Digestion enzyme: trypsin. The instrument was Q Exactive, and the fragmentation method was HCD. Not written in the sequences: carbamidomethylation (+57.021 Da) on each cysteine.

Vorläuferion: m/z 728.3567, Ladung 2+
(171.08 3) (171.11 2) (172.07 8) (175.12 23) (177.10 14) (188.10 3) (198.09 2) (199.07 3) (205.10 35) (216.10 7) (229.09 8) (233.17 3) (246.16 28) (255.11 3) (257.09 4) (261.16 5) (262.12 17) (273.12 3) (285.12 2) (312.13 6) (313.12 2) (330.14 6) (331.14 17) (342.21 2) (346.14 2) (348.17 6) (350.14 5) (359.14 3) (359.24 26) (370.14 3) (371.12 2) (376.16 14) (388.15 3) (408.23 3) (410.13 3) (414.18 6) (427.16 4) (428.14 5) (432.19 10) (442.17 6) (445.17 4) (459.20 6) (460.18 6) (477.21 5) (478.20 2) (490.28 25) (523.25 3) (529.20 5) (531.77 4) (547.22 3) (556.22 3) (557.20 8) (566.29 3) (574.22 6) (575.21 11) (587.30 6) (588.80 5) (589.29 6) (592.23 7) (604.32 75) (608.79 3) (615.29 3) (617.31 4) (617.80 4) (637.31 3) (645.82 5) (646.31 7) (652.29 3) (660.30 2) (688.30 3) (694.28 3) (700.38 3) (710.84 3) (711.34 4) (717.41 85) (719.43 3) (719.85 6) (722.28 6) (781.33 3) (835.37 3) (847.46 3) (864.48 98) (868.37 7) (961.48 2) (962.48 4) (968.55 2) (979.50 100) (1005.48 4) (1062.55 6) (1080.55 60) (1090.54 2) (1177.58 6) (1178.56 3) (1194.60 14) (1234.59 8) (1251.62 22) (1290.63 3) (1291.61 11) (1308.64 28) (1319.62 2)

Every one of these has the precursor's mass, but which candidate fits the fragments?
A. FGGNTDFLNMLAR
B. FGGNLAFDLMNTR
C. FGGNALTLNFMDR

A (FGGNTDFLNMLAR). b and y ions with a match: 17 for A, 8 for B and 8 for C.

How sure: almost certain, 99%
Peak labels: 175.12 is y1 +R, 246.16 is y2 +A, 359.24 is y3 +L, 490.28 is y4 +M, 604.32 is y5 +N, 717.41 is y6 +L, 864.48 is y7 +F, 979.50 is y8 +D, 1080.55 is y9 +T, 1194.60 is y10 +N, 1251.62 is y11 +G, 1308.64 is y12 +G, 205.10 is b2 +FG, 262.12 is b3 +G, 376.16 is b4 +N, 477.21 is b5 +T, 592.23 is b6 +D, 342.21 is y3-NH3, 587.30 is y5-NH3, 700.38 is y6-NH3, 847.46 is y7-NH3, 962.48 is y8-NH3, 1062.55 is y9-H2O, 531.77 is y9-H2O(2+), 588.80 is y10-H2O(2+), 589.29 is y10-NH3(2+), 1234.59 is y11-NH3, 617.31 is y11-H2O(2+), 617.80 is y11-NH3(2+), 1290.63 is y12-H2O, 1291.61 is y12-NH3, 645.82 is y12-H2O(2+), 646.31 is y12-NH3(2+), 459.20 is b5-H2O, 460.18 is b5-NH3, 574.22 is b6-H2O, 575.21 is b6-NH3, 722.28 is b7-NH3, 835.37 is b8-NH3, 177.10 is a2, 348.17 is a4, 719.85 is parent-NH3(2+), 172.07 is int. GN, 188.10 is int. NT-CO, 198.09 is int. NT-H2O, 216.10 is int. NT, 229.09 is int. GGN, 233.17 is int. FL-CO, 255.11 is int. GNT-H2O, 261.16 is int. FL, 273.12 is int. GNT, 330.14 is int. GGNT